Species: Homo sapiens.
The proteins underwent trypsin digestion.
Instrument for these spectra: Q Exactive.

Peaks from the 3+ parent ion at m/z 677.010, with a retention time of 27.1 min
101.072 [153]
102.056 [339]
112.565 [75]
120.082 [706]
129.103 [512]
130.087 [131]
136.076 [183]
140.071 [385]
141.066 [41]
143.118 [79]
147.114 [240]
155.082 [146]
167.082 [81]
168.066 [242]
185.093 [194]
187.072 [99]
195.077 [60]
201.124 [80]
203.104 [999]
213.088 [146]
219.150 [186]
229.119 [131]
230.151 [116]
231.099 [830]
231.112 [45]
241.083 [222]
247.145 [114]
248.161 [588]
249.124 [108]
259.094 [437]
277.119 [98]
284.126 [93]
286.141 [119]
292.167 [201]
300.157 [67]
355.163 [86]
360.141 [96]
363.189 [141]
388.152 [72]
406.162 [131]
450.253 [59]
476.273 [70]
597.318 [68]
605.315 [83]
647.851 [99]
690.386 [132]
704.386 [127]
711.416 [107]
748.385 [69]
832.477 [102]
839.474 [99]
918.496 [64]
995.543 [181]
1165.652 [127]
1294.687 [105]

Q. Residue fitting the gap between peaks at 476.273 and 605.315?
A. Between the peaks lies a gap of 129.042, matching glutamate (E), for which the residue mass is 129.043.

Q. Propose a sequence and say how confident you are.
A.
- TEEEFVEGIYKVEIDTK	near certain, 99%

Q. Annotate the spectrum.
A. 102.056 immonium E; 120.082 immonium F; 129.103 y1-H2O; 130.087 y1-NH3; 136.076 immonium Y; 147.114 y1; 187.072 int EG; 201.124 int VE-CO; 203.104 a2; 213.088 b2-H2O; 219.150 int FV-CO; 229.119 int VE; 230.151 y2-H2O; 231.099 b2; 241.083 int EE-H2O; 247.145 int FV; 248.161 y2; 249.124 int EF-CO; 259.094 int EE; 277.119 int EF; 286.141 int VEG; 292.167 int YK; 300.157 int EGI; 360.141 b3; 363.189 y3; 388.152 int EEF-H2O; 406.162 int EEF; 476.273 y4; 605.315 y5; 647.851 y11 2+; 704.386 y6; 832.477 y7; 995.543 y8; 1165.652 y10; 1294.687 y11

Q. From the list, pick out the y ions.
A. y1, y2, y3, y4, y5, y6, y7, y8, y10 and y11.

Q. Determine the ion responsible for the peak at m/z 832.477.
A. Ion y7 is the peak at m/z 832.477: the last 7 residues (KVEIDTK), charge 1+.

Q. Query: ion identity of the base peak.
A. The peak at m/z 203.104 belongs to a2, i.e. the first 2 residues (TE), charge 1+, minus CO.

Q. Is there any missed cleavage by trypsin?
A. 1, namely after K11.